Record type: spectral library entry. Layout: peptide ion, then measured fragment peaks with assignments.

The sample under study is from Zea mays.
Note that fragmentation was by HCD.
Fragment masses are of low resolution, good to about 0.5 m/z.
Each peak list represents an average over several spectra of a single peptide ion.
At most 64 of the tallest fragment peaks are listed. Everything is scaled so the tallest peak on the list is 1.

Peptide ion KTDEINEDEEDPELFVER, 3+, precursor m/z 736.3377
mz 199.1 abund 0.19
mz 241.1 abund 0.08
mz 324.2 abund 0.03
mz 341.3 abund 0.06
mz 342.2 abund 0.07
mz 345.3 abund 0.06 [b(3)]
mz 356.2 abund 0.07
mz 358.3 abund 0.03
mz 359.2 abund 0.07
mz 374.2 abund 0.06
mz 438.3 abund 0.04
mz 441.4 abund 0.03
mz 445.4 abund 0.40 [y(7)^2]
mz 446.3 abund 0.04
mz 453.2 abund 0.03
mz 455.4 abund 0.05
mz 459.4 abund 0.06
mz 474.3 abund 0.07 [b(4)]
mz 550.4 abund 0.46 [y(4)]
mz 559.4 abund 0.09 [a(5)]
mz 569.4 abund 0.05 [b(5)-H2O]
mz 571.3 abund 0.03
mz 586.4 abund 0.06
mz 587.4 abund 0.19 [b(5)]
mz 588.4 abund 0.06 [b(5) M+1]
mz 600.3 abund 0.06
mz 618.3 abund 0.04
mz 655.5 abund 0.03
mz 663.5 abund 0.48 [y(5)]
mz 664.5 abund 0.15 [y(5) M+1]
mz 701.4 abund 0.09 [b(6)]
mz 774.5 abund 0.06 [y(6)-H2O]
mz 792.5 abund 0.29 [y(6)]
mz 793.5 abund 0.10 [y(6) M+1]
mz 794.5 abund 0.03
mz 812.5 abund 0.04 [b(7)-H2O]
mz 830.5 abund 0.12 [b(7)]
mz 831.4 abund 0.06 [b(7) M+1]
mz 832.5 abund 0.02
mz 889.6 abund 1.00 [y(7)]
mz 890.5 abund 0.40 [y(7) M+1]
mz 891.5 abund 0.10
mz 945.5 abund 0.21 [b(8)]
mz 946.5 abund 0.08 [b(8) M+1]
mz 1004.6 abund 0.20 [y(8)]
mz 1005.6 abund 0.07 [y(8) M+1]
mz 1056.6 abund 0.03 [b(9)-H2O]
mz 1074.5 abund 0.13 [b(9)]
mz 1075.5 abund 0.05 [b(9) M+1]
mz 1133.6 abund 0.09 [y(9)]
mz 1203.6 abund 0.06 [b(10)]
mz 1300.5 abund 0.05 [b(11)-H2O]
mz 1318.6 abund 0.26 [b(11)]
mz 1319.6 abund 0.11 [b(11) M+1]
Match probability: 99%

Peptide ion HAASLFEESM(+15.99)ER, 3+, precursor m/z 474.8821
mz 129.5 abund 0.24
mz 132.0 abund 0.21
mz 136.2 abund 0.49
mz 137.4 abund 0.49
mz 138.4 abund 0.20
mz 141.2 abund 0.26
mz 147.2 abund 0.18
mz 157.2 abund 0.43 [y(1)-H2O]
mz 159.1 abund 0.20
mz 173.2 abund 0.14
mz 175.2 abund 0.68 [y(1)]
mz 181.2 abund 0.22 [a(2)]
mz 185.2 abund 0.20
mz 209.2 abund 0.79 [b(2)]
mz 241.2 abund 0.17
mz 249.2 abund 0.18
mz 260.3 abund 0.15
mz 262.2 abund 0.36 [b(3)-H2O]
mz 277.2 abund 0.21
mz 280.2 abund 0.35 [b(3)]
mz 286.2 abund 0.14
mz 293.3 abund 0.14
mz 304.3 abund 0.40 [y(2)]
mz 349.2 abund 0.58 [b(4)-H2O]
mz 351.7 abund 0.17
mz 367.3 abund 0.44 [b(4)]
mz 387.3 abund 0.16
mz 388.3 abund 0.17
mz 391.3 abund 0.16
mz 433.3 abund 0.14 [y(3)-H2O]
mz 434.3 abund 0.26 [b(8)-H2O^2 or y(3)-NH3]
mz 451.3 abund 0.15 [y(3)]
mz 452.4 abund 0.39
mz 457.3 abund 0.25
mz 462.4 abund 0.89 [b(5)-H2O]
mz 463.3 abund 0.20 [b(5)-H2O M+1]
mz 480.3 abund 0.87 [b(5)]
mz 481.3 abund 0.20 [b(5) M+1]
mz 538.3 abund 0.66 [y(4)]
mz 539.3 abund 0.15 [y(4) M+1]
mz 585.4 abund 0.30
mz 588.5 abund 0.15
mz 599.5 abund 0.19
mz 603.4 abund 1.00
mz 604.4 abund 0.26
mz 619.4 abund 0.45
mz 627.4 abund 0.43 [b(6)]
mz 628.5 abund 0.20 [b(6) M+1]
mz 649.4 abund 0.15 [y(5)-H2O]
mz 667.4 abund 0.63 [y(5)]
mz 668.4 abund 0.21 [y(5) M+1]
mz 675.5 abund 0.25
mz 676.5 abund 0.21
mz 702.5 abund 0.47
mz 714.4 abund 0.38
mz 715.4 abund 0.16
mz 732.4 abund 0.77
mz 733.4 abund 0.30
mz 766.4 abund 0.37
mz 778.4 abund 0.20
mz 790.5 abund 0.27
mz 791.5 abund 0.30
mz 796.4 abund 0.39 [y(6)]
mz 797.4 abund 0.16 [y(6) M+1]
Match probability: 99%

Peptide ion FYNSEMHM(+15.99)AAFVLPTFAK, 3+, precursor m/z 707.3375
mz 129.5 abund 0.15
mz 136.0 abund 1.00 [imm Y]
mz 137.1 abund 0.19
mz 138.0 abund 0.10
mz 147.2 abund 0.11 [y(1)]
mz 181.2 abund 0.08
mz 199.1 abund 0.06
mz 202.1 abund 0.07
mz 218.2 abund 0.11 [y(2)]
mz 219.2 abund 0.09
mz 278.2 abund 0.06
mz 282.3 abund 0.06 [y(5)^2]
mz 283.2 abund 0.84 [a(2)]
mz 284.1 abund 0.12
mz 311.2 abund 0.16 [b(2)]
mz 328.3 abund 0.10
mz 331.2 abund 0.07
mz 346.2 abund 0.10
mz 365.3 abund 0.17 [y(3)]
mz 417.3 abund 0.11
mz 466.3 abund 0.09 [y(4)]
mz 545.4 abund 0.11 [y(5)-H2O]
mz 558.5 abund 0.07
mz 563.4 abund 0.87 [y(5)]
mz 564.4 abund 0.23
mz 571.3 abund 0.06
mz 599.4 abund 0.11
mz 642.8 abund 0.06
mz 643.5 abund 0.06
mz 658.4 abund 0.06
mz 675.1 abund 0.17 [y(12)^2]
mz 676.5 abund 0.33 [y(6)]
mz 677.5 abund 0.10 [y(6) M+1]
mz 682.4 abund 0.06
mz 740.7 abund 0.07 [y(13)^2]
mz 746.4 abund 0.08
mz 775.5 abund 0.22 [y(7)]
mz 776.5 abund 0.06 [y(7) M+1]
mz 817.4 abund 0.12
mz 848.7 abund 0.11 [y(15)^2]
mz 864.9 abund 0.07
mz 873.7 abund 0.24
mz 888.4 abund 0.14
mz 897.2 abund 0.06
mz 905.7 abund 0.25 [y(16)^2]
mz 921.5 abund 0.06
mz 922.6 abund 0.27 [y(8)]
mz 923.6 abund 0.09 [y(8) M+1]
mz 946.7 abund 0.07
mz 955.2 abund 0.12
mz 987.0 abund 0.07 [y(17)^2]
mz 987.6 abund 0.08 [b(17)^2]
mz 993.7 abund 0.13 [y(9)]
mz 994.7 abund 0.07 [y(9) M+1]
mz 1035.5 abund 0.08
mz 1064.7 abund 0.19 [y(10)]
mz 1065.7 abund 0.09 [y(10) M+1]
mz 1134.5 abund 0.15
mz 1147.7 abund 0.12
mz 1148.7 abund 0.06
mz 1183.6 abund 0.08
mz 1198.5 abund 0.10 [b(10)]
mz 1211.7 abund 0.07 [y(11)]
mz 1247.6 abund 0.09
Match probability: 95%
Lower-ranked matches: FYNSEM(+15.99)HMAAFVLPTFAK (5%)